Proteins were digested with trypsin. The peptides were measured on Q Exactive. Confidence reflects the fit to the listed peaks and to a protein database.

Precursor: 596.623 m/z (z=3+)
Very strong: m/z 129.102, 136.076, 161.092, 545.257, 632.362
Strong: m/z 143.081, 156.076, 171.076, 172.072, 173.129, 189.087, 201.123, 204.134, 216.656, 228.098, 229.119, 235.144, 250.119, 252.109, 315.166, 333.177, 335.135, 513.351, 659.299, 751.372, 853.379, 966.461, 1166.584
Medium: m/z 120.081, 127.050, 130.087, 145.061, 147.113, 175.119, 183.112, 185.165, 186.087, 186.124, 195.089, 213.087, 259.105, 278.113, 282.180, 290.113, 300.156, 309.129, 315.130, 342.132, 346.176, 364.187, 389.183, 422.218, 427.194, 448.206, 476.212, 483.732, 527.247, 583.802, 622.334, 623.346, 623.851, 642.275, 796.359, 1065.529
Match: TSGNYVTVIGHNPDEGK (0.99)
PTMs: none
Chemical formula: C76H118N22O28
Explained intensity: 73%
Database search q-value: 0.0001
Observed mass: 1786.847 Da
Peak annotations: 127.050 [int. SG-H2O], 129.102 [y1-H2O], 130.087 [y1-NH3], 136.076 [immonium Y], 145.061 [int. SG], 147.113 [y1], 161.092 [a2], 171.076 [b2-H2O], 172.072 [int. GN], 173.129 [int. VT-CO], 183.112 [int. VT-H2O], 186.124 [y2-H2O], 189.087 [b2], 195.089 [int. GH], 201.123 [int. VT], 204.134 [y2], 213.087 [int. PD], 228.098 [b3-H2O], 250.119 [int. NY-CO], 252.109 [int. HN], 259.105 [int. SGN], 278.113 [int. NY], 309.129 [int. GHN], 315.166 [y3-H2O], 333.177 [y3], 335.135 [int. GNY], 342.132 [int. PDE], 346.176 [int. YVT-H2O], 364.187 [int. YVT], 422.218 [int. IGHN], 427.194 [y8^2], 448.206 [y4], 483.732 [y9^2], 527.247 [y5-H2O], 545.257 [y5], 642.275 [y6-NH3], 659.299 [y6], 796.359 [y7], 853.379 [y8], 966.461 [y9], 1065.529 [y10], 1166.584 [y11]